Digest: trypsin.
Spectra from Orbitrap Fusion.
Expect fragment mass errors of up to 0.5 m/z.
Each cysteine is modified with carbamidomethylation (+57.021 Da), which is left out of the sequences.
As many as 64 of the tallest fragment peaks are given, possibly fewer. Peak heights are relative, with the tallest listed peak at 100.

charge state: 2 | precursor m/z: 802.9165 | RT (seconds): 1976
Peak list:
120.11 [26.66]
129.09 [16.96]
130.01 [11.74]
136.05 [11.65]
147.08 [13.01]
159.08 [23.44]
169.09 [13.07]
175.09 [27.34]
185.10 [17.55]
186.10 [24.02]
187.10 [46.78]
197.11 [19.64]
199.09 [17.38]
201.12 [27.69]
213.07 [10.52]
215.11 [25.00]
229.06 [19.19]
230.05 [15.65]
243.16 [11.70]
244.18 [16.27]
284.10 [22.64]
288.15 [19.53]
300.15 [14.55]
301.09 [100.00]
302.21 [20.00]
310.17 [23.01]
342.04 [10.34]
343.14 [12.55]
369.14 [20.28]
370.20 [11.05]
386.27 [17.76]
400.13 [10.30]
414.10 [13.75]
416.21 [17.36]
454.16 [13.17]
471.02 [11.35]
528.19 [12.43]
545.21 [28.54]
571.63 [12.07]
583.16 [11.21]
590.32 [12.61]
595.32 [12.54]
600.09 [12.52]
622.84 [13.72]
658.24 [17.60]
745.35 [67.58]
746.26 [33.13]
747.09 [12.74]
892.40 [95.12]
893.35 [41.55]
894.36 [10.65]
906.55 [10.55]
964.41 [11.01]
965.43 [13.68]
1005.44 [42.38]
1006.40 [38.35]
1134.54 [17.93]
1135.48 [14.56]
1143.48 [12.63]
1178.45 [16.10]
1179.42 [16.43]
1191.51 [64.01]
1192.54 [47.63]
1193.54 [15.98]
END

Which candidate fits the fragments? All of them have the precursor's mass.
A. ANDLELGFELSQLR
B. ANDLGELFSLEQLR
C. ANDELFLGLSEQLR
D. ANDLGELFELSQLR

The answer is B.

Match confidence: confident, 99%
Assigned peaks: {"175.09": "y1", "288.15": "y2", "416.21": "y3", "545.21": "y4", "658.24": "y5", "745.35": "y6", "892.40": "y7", "1005.44": "y8", "1134.54": "y9", "1191.51": "y10", "186.10": "b2", "301.09": "b3", "414.10": "b4", "471.02": "b5", "600.09": "b6", "528.19": "y4-NH3", "169.09": "b2-NH3", "284.10": "b3-NH3", "454.16": "b5-NH3", "583.16": "b6-NH3", "120.11": "imm(F)", "746.26": "y6 isotope", "893.35": "y7 isotope", "1135.48": "y9 isotope", "1192.54": "y10 isotope"}